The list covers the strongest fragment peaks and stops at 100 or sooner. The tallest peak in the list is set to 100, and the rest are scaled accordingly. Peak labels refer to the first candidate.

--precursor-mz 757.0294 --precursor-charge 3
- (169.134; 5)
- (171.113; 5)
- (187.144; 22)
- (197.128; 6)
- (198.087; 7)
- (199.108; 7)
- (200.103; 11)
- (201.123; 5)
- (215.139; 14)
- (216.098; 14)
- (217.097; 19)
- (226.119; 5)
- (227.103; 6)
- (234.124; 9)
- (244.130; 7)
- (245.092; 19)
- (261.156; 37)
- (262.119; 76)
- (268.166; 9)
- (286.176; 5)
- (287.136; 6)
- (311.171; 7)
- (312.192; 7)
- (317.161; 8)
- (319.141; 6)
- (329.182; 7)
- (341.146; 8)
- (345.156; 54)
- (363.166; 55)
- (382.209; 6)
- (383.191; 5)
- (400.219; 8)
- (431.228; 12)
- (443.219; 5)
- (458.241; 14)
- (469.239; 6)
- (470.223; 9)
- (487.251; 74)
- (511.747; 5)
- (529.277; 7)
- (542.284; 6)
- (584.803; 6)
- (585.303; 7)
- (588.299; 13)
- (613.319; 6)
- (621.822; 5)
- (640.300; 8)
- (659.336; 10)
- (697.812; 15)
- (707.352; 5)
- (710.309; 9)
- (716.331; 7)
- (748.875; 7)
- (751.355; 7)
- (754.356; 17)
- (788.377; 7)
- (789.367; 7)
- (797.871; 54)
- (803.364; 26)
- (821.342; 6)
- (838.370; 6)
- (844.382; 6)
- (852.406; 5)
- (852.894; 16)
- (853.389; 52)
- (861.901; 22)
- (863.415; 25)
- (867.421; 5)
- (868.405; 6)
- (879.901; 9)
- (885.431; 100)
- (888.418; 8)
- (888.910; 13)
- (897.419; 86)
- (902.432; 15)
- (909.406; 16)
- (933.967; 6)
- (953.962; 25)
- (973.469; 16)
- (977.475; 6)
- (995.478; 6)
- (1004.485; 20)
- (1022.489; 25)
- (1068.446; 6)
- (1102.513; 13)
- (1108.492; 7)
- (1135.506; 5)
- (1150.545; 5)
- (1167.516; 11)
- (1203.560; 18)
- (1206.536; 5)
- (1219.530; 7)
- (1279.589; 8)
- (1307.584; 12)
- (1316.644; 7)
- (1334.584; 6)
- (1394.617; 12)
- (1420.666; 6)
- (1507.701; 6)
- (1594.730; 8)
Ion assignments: 171.113 = int. TP-CO; 187.144 = int. TL-CO; 197.128 = int. TL-H2O; 198.087 = int. NT-H2O; 199.108 = int. TP; 200.103 = int. AQ; 201.123 = int. SL; 215.139 = int. TL; 216.098 = int. NT; 227.103 = int. PE; 234.124 = a2; 244.130 = y4²⁺; 245.092 = b2-NH3; 261.156 = y2; 262.119 = b2; 268.166 = int. TLA-H2O; 286.176 = int. TLA; 287.136 = int. AQS; 311.171 = int. NTL-H2O; 329.182 = int. NTL; 341.146 = int. PEN; 345.156 = b3-H2O; 363.166 = b3; 400.219 = int. NTLA; 443.219 = y8²⁺; 458.241 = b4-H2O; 469.239 = y4-H2O; 470.223 = y4-NH3; 487.251 = y4; 511.747 = y9²⁺; 529.277 = b5-H2O; 588.299 = y5; 640.300 = y11²⁺; 659.336 = y6; 697.812 = y12²⁺; 751.355 = parent-NH3³⁺; 754.356 = y13²⁺; 788.377 = y7; 797.871 = y14²⁺; 852.894 = y15-H2O²⁺; 853.389 = y15-NH3²⁺; 861.901 = y15²⁺; 867.421 = y8-H2O; 868.405 = y8-NH3; 885.431 = y8; 888.418 = y16-H2O²⁺; 888.910 = y16-NH3²⁺; 897.419 = y16²⁺; 953.962 = y17²⁺; 973.469 = b9-NH3; 995.478 = y18-H2O²⁺; 1004.485 = y18²⁺; 1022.489 = y9; 1102.513 = b10-NH3; 1150.545 = y10; 1279.589 = y11; 1394.617 = y12; 1507.701 = y13; 1594.730 = y14
Sequences that fit: {"FNTLAQSLDEQHPEATPENK": 0.99}
Mods: none | Formula: C97H149N27O36 | Monoisotopic mass: 2268.0659 Da | Mass error: +0.2 ppm | Bond coverage: 16 of 19 | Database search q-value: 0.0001 | Species: Synechocystis sp. | Precursor neutral mass: 2268.066 Da | Order taken from the database: F1-N2, P17-E18, N19-K20

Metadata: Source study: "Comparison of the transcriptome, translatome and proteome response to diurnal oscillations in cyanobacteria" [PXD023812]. The material is from Synechocystis sp. PCC 6803 substr. GT-I. Experimental condition: strain: PCC 6803 substrain GT-I; material: cells; medium: BG-11; setting: turbidostat photobioreactor, artificial day-night light regime, 7% CO2. The sample was digested using trypsin. Instrument: Q Exactive HF; fragmentation: HCD.